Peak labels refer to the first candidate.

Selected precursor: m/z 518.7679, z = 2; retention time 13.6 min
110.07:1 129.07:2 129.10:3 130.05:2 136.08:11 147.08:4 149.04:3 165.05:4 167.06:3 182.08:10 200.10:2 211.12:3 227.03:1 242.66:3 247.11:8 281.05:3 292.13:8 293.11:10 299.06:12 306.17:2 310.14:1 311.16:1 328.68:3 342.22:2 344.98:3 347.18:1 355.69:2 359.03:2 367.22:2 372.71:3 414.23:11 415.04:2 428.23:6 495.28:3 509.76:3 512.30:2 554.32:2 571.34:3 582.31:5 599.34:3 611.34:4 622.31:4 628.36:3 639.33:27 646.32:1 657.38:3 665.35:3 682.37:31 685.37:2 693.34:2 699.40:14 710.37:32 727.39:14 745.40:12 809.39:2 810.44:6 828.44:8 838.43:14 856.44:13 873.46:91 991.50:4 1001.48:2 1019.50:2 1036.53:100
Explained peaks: 182.08 -> y1 +Y, 310.14 -> y2 +Q, 809.39 -> y7, 512.30 -> b4, 599.34 -> b5 +S, 328.68 -> b6 2+ +G, 727.39 -> b7 +A, 428.23 -> b8 2+ +Q, 292.13 -> y2-H2O, 293.11 -> y2-NH3, 211.12 -> b2-NH3, 367.22 -> b3-NH3, 495.28 -> b4-NH3, 582.31 -> b5-NH3, 639.33 -> b6-NH3, 710.37 -> b7-NH3, 355.69 -> b7-NH3 2+, 838.43 -> b8-NH3, 571.34 -> a5, 699.40 -> a7, 509.76 -> precursor-H2O 2+, 1036.53 -> precursor, 136.08 -> imm(Y)
Match: ARRQSGAQY (99%)
Mods: none; Precursor error: +0.2 ppm; Backbone bonds with an ion: 6 of 8; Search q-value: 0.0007

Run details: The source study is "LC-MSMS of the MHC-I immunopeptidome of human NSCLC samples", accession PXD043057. The sample under study is from Homo sapiens. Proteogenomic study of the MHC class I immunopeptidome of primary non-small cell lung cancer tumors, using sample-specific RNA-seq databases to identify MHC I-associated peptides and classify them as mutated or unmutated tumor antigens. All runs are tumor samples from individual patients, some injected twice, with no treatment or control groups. Conditions of this sample: material: lung tumor tissue; clinical group: non-small cell lung carcinoma; extract: MHC class I immunoprecipitation (W6/32), eluted peptides. No digest: the peptides were measured without adding a protease. Analysis was carried out on orbitrap.